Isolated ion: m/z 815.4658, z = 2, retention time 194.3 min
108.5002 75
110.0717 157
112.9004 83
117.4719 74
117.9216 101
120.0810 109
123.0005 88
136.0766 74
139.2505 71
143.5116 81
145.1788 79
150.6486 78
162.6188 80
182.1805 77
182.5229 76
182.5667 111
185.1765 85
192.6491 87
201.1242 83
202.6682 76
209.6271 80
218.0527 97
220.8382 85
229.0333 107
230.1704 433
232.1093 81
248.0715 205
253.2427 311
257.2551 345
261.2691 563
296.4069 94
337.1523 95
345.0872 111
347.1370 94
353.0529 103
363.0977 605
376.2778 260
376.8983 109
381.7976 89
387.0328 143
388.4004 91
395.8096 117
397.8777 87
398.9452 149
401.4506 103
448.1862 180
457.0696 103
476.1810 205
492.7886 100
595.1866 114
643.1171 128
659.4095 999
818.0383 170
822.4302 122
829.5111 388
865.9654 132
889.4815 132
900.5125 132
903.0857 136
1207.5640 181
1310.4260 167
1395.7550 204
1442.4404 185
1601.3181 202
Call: C[Carbamidomethyl]SDLIVLGLPWK[TMT6plex] (very high)
Cleavages seen: 6 of 11
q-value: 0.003
Matched peaks: 230.1704 whole tag, 248.0715 b2+, 345.0872 b3-H2O+, 363.0977 b3+, 376.2778 y1+, 448.1862 a4+, 476.1810 b4+, 659.4095 y3+, 829.5111 y5+

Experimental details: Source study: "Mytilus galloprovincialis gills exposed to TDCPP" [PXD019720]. The biological source of the sample is Mytilus galloprovincialis. Conditions of this sample: run type: fraction series; material: gills; mixed conditions: control, solvent control (acetone) and TDCPP 10 µg/L at 7 and 28 days; extract: high pH reversed-phase peptide fraction; fraction: fraction 6. Proteolysis was carried out with trypsin. The peptides were measured on LTQ Orbitrap Elite.